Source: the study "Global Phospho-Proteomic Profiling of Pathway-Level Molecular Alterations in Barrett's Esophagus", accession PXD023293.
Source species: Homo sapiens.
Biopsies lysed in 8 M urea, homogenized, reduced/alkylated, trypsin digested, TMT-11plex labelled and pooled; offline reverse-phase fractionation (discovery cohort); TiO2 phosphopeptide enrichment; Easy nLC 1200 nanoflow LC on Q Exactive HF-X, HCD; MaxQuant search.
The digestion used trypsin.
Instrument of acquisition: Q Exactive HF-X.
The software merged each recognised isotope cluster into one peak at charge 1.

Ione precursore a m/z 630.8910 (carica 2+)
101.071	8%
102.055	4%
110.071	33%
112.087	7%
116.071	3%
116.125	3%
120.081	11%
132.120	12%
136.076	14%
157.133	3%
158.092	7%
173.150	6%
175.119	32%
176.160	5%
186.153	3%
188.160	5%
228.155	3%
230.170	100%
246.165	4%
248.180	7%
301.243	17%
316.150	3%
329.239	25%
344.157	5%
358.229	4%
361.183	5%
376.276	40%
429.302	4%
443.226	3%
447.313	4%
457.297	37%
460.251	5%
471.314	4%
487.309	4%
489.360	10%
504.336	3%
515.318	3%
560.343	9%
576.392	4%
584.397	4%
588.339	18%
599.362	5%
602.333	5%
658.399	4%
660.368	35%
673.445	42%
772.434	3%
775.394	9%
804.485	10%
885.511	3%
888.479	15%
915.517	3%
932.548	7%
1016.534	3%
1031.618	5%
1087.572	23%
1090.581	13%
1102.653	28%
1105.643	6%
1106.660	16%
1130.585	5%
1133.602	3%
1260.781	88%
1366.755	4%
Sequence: [TMT6plex]-VQMPSLK[TMT6plex]
Chance of being right: 99%
Mods: a TMT 6/10/11-plex tag on the N-terminus and a TMT 6/10/11-plex tag on K7
Elemental formula: C51[13C]8H103N11[15N]2O14S
Matched intensity: 52%
Backbone bonds with an ion: 6 of 6
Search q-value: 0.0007
Organism: Homo sapiens
Measured neutral mass: 1259.767 Da
Order not shown by the fragments: none
Peak identities: {"376.276": "y_1", "489.360": "y_2", "576.392": "y_3", "673.445": "y_4", "804.485": "y_5", "932.548": "y_6", "329.239": "b_1", "457.297": "b_2", "588.339": "b_3", "885.511": "b_6", "915.517": "y_6-NH3", "301.243": "a_1", "429.302": "a_2", "560.343": "a_3", "1260.781": "precursor", "101.071": "imm Q", "230.170": "intact tag"}